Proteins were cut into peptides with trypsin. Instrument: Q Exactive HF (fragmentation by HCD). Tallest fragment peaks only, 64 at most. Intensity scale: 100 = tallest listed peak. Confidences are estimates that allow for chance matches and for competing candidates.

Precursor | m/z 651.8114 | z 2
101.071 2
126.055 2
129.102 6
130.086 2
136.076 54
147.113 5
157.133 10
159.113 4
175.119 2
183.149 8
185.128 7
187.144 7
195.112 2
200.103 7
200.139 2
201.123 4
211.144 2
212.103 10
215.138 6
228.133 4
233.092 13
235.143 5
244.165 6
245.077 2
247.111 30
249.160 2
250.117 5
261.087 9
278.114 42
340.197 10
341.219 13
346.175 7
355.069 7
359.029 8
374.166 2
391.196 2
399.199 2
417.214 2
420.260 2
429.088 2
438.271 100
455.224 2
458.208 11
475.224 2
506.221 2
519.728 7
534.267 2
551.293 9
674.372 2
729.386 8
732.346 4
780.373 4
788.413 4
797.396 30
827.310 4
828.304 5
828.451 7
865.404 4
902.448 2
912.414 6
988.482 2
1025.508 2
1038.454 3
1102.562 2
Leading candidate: YNLDPNKPNPM, 99%
Calculated mass: 1301.6074 Da
Explained intensity: 41%
Observed mass: 1301.608 Da
Order taken from the database: Y1-N2, P5-K7, P8-N9, P10-M11
Fragment annotation: 136.076: Y immonium | 247.111: y2 | 250.117: a2 | 261.087: b2-NH3 | 278.114: b2 | 340.197: int. PNK | 374.166: b3-NH3 | 391.196: b3 | 399.199: y7^2+ | 455.224: int. DPNK | 458.208: y4 | 506.221: b4 | 551.293: int. PNKPN | 780.373: y7-NH3 | 797.396: y7 | 912.414: y8 | 1025.508: y9